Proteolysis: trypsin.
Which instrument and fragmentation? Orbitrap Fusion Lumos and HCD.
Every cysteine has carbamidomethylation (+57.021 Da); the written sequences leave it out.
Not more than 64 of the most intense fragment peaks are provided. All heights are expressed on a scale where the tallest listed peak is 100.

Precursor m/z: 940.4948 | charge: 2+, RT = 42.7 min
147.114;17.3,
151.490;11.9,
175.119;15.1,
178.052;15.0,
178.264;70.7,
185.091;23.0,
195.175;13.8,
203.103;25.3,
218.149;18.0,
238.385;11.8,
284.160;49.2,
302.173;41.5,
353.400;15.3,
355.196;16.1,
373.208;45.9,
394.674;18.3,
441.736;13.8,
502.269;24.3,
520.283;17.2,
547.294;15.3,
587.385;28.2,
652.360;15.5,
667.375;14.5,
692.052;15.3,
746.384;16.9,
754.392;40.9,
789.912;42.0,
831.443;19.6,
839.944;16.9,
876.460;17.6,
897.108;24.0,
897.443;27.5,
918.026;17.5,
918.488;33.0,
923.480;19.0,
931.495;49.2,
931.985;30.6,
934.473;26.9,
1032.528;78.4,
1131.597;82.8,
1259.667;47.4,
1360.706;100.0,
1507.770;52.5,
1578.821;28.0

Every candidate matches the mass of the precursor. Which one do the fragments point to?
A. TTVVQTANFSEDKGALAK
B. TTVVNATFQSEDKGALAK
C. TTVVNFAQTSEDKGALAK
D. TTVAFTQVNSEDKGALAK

D; TTVAFTQVNSEDKGALAK.

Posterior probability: 99%
Fragment assignments:
y1: 147.114
b2-18: 185.091
b2: 203.103
y2: 218.149
b3-18: 284.160
b3: 302.173
b4-18: 355.196
b4: 373.208
b5-18: 502.269
b5: 520.283
y6: 587.385
y14^2: 754.392
y15^2: 789.912
y8: 831.443
y9: 918.488
precursor-18^2: 931.495
precursor-17^2: 931.985
y10: 1032.528
y11: 1131.597
y12: 1259.667
y13: 1360.706
y14: 1507.770
y15: 1578.821